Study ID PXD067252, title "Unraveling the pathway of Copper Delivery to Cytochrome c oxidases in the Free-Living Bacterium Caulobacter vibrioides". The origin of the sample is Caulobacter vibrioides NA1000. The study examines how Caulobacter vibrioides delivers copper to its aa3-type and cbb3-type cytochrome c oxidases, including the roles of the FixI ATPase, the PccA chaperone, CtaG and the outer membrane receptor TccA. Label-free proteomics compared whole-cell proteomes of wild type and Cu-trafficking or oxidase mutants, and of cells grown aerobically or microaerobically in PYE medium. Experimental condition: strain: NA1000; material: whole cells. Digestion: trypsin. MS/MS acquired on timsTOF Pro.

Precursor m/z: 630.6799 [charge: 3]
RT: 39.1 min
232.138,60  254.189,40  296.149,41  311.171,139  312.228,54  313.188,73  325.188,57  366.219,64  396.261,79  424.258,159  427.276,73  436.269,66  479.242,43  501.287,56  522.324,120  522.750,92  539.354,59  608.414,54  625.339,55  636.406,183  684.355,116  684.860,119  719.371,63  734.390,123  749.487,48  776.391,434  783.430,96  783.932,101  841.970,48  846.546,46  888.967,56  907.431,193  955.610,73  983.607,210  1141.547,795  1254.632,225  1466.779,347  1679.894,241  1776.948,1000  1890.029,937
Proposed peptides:
* LPNVVLLPHMGSATVEGR (near certain)
Mods: none; Calculated monoisotopic mass: 1889.0193 Da; Mass error: -0.8 ppm; Backbone bonds with an ion: 12 of 17; Source protein: Gluconate 2-dehydrogenase/glyoxylate reductase/hydroxypyruvate reductase (CCNA_03838, A0A0H3CE75); Taxon: Caulobacter vibrioides; Neutral mass: 1889.018 Da; Order taken from the database: S12-E16, G17-R18
Assignments: 232.138: y2 +GR; 719.371: y7; 776.391: y8 +G; 907.431: y9 +M; 522.750: y10 2+ +H; 1141.547: y11 +P; 1254.632: y12 +L; 684.355: y13 2+ +L; 1466.779: y14 +V; 783.430: y15 2+ +V; 1679.894: y16 +N; 1776.948: y17 +P; 888.967: y17 2+; 325.188: b3 +LPN; 424.258: b4 +V; 636.406: b6 +VL; 749.487: b7 +L; 846.546: b8 +P; 983.607: b9 +H; 396.261: a4; 608.414: a6; 955.610: a9; 1890.029: precursor; 311.171: PNV internal; 312.228: VVL internal; 313.188: NVV internal; 479.242: LPHM internal; 684.860: y13 2+ isotope; 783.932: y15 2+ isotope